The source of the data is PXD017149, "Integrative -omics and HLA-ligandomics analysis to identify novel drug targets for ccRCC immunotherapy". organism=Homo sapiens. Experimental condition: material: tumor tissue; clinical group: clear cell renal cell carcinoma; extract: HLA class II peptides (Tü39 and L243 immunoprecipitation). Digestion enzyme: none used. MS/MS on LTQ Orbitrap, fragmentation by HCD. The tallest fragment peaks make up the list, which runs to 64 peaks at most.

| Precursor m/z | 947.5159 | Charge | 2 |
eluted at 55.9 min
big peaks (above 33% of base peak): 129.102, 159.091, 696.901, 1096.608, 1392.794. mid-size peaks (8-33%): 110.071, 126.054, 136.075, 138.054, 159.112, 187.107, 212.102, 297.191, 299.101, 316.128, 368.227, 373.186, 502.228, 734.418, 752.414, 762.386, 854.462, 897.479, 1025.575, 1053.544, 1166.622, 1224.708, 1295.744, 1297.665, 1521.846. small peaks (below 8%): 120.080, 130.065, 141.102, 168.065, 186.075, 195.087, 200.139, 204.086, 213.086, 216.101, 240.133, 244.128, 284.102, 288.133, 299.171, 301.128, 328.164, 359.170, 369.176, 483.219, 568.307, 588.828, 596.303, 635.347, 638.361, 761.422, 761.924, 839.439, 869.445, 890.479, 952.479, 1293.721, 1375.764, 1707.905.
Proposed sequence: SVWEPAKAKYVFRDVV (confident)
Modifications: none
Error: +1.3 ppm
Matched intensity: 66%
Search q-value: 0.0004
From protein: Complement C1s subcomponent (C1S, P09871)
Precursor neutral mass: 1893.017 Da
Fragment ions:
* 635.347 = y5
* 734.418 = y6
* 897.479 = y7
* 1025.575 = y8
* 1096.608 = y9
* 1224.708 = y10
* 1295.744 = y11
* 1392.794 = y12
* 696.901 = y12++
* 1521.846 = y13
* 761.422 = y13++
* 1707.905 = y14
* 854.462 = y14++
* 187.107 = b2
* 373.186 = b3
* 502.228 = b4
* 869.445 = b8
* 839.439 = b14++
* 1375.764 = y12-NH3
* 752.414 = y13-H2O++
* 159.112 = a2
* 200.139 = int AK
* 288.133 = int WE-CO
* 297.191 = int PAK
* 316.128 = int WE
* 368.227 = int PAKA
* 120.080 = immonium F
* 136.075 = immonium Y
* 159.091 = immonium W
* 761.924 = y13++ isotope